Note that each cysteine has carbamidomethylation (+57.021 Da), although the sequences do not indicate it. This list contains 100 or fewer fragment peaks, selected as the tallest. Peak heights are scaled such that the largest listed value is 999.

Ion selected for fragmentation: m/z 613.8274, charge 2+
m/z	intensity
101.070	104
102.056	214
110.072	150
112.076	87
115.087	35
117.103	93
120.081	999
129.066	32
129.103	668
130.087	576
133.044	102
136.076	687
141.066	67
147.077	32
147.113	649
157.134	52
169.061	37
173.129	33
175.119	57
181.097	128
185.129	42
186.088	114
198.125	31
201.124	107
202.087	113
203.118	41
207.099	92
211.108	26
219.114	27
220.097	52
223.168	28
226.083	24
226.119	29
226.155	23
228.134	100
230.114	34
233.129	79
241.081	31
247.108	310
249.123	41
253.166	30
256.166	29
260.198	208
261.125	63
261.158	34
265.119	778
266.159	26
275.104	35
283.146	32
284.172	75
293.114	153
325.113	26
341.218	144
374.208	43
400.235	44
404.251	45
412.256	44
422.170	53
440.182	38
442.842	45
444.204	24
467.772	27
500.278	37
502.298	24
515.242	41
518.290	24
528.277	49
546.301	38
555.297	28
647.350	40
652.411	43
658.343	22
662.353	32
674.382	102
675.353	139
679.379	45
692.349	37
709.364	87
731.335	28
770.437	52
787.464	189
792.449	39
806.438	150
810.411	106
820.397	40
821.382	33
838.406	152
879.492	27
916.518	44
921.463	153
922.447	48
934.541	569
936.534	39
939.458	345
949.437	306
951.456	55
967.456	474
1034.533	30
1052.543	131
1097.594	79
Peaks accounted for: 147.113 (y1), 260.198 (y2), 518.290 (y4), 674.382 (y5), 787.464 (y6), 934.541 (y7), 467.772 (y7²⁺), 1097.594 (y8), 293.114 (b2), 440.182 (b3), 709.364 (b5), 838.406 (b6), 967.456 (b7), 129.103 (y1-H2O), 130.087 (y1-NH3), 500.278 (y4-H2O), 770.437 (y6-NH3), 916.518 (y7-H2O), 275.104 (b2-H2O), 422.170 (b3-H2O), 692.349 (b5-NH3), 820.397 (b6-H2O), 821.382 (b6-NH3), 949.437 (b7-H2O), 102.056 (a1), 265.119 (a2), 810.411 (a6), 939.458 (a7), 261.158 (internal FL), 528.277 (internal LREE), 546.301 (internal FLRE), 120.081 (imm F), 136.076 (imm Y)
What it could be:
- EYFLREELK (very strong)
Error: +4.9 ppm
Share of listed intensity explained: 66%
Backbone bonds with an ion: 8 of 8
Source protein: Lon protease (lon, A0A0B7GSF2)
Location: 282-290

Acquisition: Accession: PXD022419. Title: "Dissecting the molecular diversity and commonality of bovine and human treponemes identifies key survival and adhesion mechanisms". Comparative genomics of bovine digital dermatitis treponemes, human treponemes and a bovine gastrointestinal treponeme, supported by shotgun proteomics of the sequenced strains grown in routine culture. Proteomes were used to confirm expression of genes unique to bovine strains, such as the phosphate utilisation cluster and the mannuronic acid sugar pathway. Experimental condition: material: cell pellet. The digestion used trypsin. The experiment used Q Exactive as its mass spectrometer.